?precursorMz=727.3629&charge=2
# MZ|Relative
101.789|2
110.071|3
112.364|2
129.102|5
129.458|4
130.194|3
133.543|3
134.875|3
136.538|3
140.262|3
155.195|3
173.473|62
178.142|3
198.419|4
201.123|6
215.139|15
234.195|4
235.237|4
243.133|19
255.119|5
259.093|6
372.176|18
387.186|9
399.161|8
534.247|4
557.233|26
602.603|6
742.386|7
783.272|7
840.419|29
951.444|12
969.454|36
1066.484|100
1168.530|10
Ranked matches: {"IEEIEGLISAHDQ": 0.99}
Monoisotopic mass: 1452.7096 Da | Mass error: +1.1 ppm | Intensity explained: 38% | Backbone bonds with an ion: 6 of 12 | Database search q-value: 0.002 | Protein match: Alpha-actinin-4 (ACTN4, O43707) | Location: 560-572 | Species: Homo sapiens | Neutral mass: 1452.711 Da
Ions assigned:
  110.07 immonium H
  215.14 a2
  243.13 b2
  372.18 b3
  399.16 y3
  557.23 y5
  840.42 y8
  951.44 y9-H2O
  969.45 y9

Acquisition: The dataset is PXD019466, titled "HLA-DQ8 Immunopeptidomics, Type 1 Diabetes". Sample: Homo sapiens. Sample conditions: material: B lymphoblastoid cells (EBV-transformed), HLA-DQ8 immunopurified peptides; extract: anti-HLA-DQ immunoaffinity, acid elution. Sample preparation did not include digestion with a protease. Data acquired on Orbitrap Fusion.